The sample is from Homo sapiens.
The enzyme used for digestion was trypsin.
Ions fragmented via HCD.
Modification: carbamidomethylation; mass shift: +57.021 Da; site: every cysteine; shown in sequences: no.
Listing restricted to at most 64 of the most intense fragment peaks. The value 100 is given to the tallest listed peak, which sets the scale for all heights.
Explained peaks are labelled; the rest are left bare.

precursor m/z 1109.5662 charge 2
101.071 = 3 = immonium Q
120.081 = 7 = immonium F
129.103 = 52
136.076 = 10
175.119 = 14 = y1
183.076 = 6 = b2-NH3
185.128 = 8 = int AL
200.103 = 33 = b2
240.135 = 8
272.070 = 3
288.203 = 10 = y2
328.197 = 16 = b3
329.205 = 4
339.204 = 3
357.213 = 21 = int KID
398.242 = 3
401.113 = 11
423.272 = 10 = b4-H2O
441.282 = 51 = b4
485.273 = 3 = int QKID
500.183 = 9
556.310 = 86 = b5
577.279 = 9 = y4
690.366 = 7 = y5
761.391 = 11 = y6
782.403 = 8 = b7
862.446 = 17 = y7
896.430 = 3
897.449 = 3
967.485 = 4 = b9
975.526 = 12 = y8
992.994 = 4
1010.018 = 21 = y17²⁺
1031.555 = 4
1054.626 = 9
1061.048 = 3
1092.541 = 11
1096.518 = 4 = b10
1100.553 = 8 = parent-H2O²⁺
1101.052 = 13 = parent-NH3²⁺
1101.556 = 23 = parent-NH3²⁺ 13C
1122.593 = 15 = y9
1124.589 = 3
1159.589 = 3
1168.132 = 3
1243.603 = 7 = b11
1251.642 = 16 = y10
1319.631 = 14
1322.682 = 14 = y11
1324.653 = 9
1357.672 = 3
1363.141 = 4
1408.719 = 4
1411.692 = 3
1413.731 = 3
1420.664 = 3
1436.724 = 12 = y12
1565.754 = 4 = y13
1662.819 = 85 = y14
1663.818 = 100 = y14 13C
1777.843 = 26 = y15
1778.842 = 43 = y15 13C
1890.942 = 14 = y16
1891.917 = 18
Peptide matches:
1. AQKIDPENAEFLTALCELR 0.99
Theoretical neutral mass: 2217.1100 Da
Matched intensity: 78%
Cleavages seen: 16 of 18
Taxon: Homo sapiens
Order not fixed by the main ion series: A1-Q2, C16-E17